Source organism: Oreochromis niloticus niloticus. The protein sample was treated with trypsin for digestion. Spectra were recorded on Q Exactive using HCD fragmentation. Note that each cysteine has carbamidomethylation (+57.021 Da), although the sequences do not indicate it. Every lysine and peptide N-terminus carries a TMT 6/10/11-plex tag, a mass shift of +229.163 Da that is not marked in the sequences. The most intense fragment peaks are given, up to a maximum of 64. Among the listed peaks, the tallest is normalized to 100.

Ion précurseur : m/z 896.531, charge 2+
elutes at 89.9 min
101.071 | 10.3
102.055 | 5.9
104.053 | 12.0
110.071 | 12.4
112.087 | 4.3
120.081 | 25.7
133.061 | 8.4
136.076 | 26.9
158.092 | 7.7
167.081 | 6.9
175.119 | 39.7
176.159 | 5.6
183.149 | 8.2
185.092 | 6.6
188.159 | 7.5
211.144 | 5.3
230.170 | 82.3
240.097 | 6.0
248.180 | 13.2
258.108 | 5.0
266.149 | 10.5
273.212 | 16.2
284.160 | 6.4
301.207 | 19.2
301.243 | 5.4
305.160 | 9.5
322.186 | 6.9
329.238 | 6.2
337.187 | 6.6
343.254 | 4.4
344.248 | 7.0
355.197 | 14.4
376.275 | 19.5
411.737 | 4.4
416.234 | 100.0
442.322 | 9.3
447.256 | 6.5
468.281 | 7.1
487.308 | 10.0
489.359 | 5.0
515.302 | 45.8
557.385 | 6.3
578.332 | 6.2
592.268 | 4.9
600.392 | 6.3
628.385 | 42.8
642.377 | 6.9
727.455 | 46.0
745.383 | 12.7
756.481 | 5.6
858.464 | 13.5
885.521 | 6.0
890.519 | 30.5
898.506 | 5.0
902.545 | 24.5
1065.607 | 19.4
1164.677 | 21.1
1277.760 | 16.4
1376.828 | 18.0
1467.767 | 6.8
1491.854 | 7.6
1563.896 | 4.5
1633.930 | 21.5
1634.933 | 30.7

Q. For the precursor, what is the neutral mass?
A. The value is 1791.047 Da, the product of (m/z − 1.00728) and 2.

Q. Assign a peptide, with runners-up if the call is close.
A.
1. ADVIVYPSVALLFR, firm

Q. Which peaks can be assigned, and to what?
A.
y1: 175.119
y2: 322.186
y8: 902.545
y9: 1065.607
y10: 1164.677
y11: 1277.760
y12: 1376.828
y13: 1491.854
b1: 301.207
b2: 416.234
b3: 515.302
b4: 628.385
b5: 727.455
b6: 890.519
y1-NH3: 158.092
y2-NH3: 305.160
y8-NH3: 885.521
a1: 273.212
a3: 487.308
a4: 600.392
internal PS-H2O: 167.081
internal PS: 185.092
internal PSV-H2O: 266.149
internal PSV: 284.160
internal PSVA: 355.197
internal PSVAL: 468.281
Imm-R-NH3: 112.087
Imm-F: 120.081
Imm-Y: 136.076
tag ion: 230.170